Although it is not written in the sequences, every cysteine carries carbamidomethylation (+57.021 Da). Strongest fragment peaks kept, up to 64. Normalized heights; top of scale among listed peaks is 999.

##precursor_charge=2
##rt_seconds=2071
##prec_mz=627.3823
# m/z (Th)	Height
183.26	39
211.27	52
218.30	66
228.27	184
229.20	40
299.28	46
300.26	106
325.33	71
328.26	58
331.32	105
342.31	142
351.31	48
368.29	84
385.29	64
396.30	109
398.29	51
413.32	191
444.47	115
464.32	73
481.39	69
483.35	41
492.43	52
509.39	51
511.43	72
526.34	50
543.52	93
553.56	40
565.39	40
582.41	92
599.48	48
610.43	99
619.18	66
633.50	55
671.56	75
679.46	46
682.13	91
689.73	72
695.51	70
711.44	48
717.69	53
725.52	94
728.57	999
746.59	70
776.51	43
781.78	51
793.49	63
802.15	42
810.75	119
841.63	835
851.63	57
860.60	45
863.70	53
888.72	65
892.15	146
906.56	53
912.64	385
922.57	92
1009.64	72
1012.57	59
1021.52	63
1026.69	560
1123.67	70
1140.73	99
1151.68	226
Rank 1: LNNALGQVLLAK [0.99]
Modified residues: none
Calculated mass: 1252.7503 Da
Matched intensity: 64%
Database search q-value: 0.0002
Ion assignments: {"b2-NH3+": 211.27, "y2+": 218.30, "b2+": 228.27, "b3-NH3+": 325.33, "y3+": 331.32, "b3+": 342.31, "a4+": 385.29, "b4-NH3+": 396.30, "b4+": 413.32, "y4+": 444.47, "b5-NH3+": 509.39, "b5+": 526.34, "y5+": 543.52, "b6-H2O+": 565.39, "y6+": 671.56, "b7+": 711.44, "y7+": 728.57, "b8-NH3+": 793.49, "b8+": 810.75, "y8+": 841.63, "b9-NH3+": 906.56, "y9+": 912.64, "y10-NH3+": 1009.64, "y10+": 1026.69, "y11-NH3+": 1123.67, "y11+": 1140.73}

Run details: Sample conditions: run type: fraction series; organism: Candidatus Nanohaloarchaeum antarcticus with Halorubrum lacusprofundi (enrichment co-culture); material: cells (whole cell protein extract); extract: SDS-PAGE gel slice, in-gel trypsin digest; fraction: gel slice 52-95 kDa. Proteins were digested with trypsin. Recorded on Orbitrap Fusion Lumos. Expect fragment mass errors of up to 0.5 m/z.